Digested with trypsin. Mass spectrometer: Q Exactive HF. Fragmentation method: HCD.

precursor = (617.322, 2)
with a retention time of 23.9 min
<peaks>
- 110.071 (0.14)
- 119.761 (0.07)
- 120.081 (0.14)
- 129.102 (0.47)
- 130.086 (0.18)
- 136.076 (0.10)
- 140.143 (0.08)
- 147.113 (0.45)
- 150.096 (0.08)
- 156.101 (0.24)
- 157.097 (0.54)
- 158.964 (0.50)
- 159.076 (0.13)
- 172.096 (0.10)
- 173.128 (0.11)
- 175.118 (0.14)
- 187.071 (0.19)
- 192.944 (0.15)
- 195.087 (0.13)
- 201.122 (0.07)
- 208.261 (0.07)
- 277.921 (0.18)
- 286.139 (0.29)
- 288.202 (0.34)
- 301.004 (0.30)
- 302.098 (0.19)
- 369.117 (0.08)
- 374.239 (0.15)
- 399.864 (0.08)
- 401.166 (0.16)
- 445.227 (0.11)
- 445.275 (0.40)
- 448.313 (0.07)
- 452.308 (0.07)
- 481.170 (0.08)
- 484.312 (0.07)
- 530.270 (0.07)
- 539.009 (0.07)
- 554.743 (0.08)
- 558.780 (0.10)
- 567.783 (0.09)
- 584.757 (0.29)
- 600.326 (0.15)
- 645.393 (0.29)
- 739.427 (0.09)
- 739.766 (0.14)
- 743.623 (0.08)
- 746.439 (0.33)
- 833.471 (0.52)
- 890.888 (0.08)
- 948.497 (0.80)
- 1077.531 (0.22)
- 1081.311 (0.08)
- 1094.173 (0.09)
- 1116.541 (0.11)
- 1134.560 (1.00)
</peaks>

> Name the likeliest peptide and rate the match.
VGEDSTK(lac)ANLK (strong, 90%)

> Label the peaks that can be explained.
y1 (147.11), y3 (374.24), y4 (445.28), y5 (645.39), y6 (746.44), y7 (833.47), y8 (948.50), y9 (1077.53), y10 (1134.56), y10²⁺ (567.78), b2 (157.10), b3 (286.14), b4 (401.17), y1-NH3 (130.09), y9-H2O²⁺ (530.27), y10-H2O (1116.54), y10-H2O²⁺ (558.78), a2 (129.10), GE-CO internal (159.08), GE internal (187.07), GED internal (302.10)

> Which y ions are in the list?
y1, y3, y4, y5, y6, y7, y8, y9 and y10.

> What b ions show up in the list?
b2, b3 and b4.

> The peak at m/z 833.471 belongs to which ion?
m/z 833.471, ion y7, the last 7 residues (STKANLK), charge 1+.